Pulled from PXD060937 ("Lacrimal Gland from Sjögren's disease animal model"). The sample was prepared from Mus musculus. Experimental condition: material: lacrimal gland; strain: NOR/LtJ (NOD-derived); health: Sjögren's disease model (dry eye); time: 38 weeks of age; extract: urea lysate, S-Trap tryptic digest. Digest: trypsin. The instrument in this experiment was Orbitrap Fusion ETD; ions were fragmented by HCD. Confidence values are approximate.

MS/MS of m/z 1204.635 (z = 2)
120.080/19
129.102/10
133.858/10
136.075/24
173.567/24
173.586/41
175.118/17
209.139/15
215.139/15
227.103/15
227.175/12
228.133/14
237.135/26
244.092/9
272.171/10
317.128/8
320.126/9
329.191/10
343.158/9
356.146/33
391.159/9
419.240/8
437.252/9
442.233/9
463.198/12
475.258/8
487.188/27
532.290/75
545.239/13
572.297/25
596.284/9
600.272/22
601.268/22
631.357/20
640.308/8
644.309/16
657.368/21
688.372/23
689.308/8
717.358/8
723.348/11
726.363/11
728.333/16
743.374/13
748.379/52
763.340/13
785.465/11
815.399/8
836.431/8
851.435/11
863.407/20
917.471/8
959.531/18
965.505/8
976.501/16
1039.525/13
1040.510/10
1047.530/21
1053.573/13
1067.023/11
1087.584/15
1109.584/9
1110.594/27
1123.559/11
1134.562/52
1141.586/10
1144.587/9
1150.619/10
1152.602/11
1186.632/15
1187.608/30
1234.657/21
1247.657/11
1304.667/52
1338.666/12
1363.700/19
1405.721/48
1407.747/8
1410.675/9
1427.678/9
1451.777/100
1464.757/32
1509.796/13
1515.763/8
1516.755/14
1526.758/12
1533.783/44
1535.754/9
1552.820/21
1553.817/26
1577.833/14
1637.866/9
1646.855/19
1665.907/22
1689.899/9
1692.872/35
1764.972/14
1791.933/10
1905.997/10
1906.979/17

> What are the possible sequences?
AMNLDVVLTPMLGPALDLNTPGR
Chance of being right: 98%

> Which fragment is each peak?
- y14, 1451.777
- y11, 1110.594
- y15 M+1, 1553.817
- y16, 1665.907
- y15, 1552.820
- y6, 657.368
- y1, 175.118
- b6, 644.309
- y17, 1764.972
- y10, 1053.573
- b5, 545.239
- b7, 743.374
- b13-NH3, 1338.666
- y3, 329.191
- b3, 317.128
Likely also present: IYPEEMIQTGISAIDGMNSIAR [z=2] - y7 748.379, b6 763.340, y8 863.407, y10 1047.530, y11 1134.562, y13 1304.667, y14 1405.721, y16 1646.855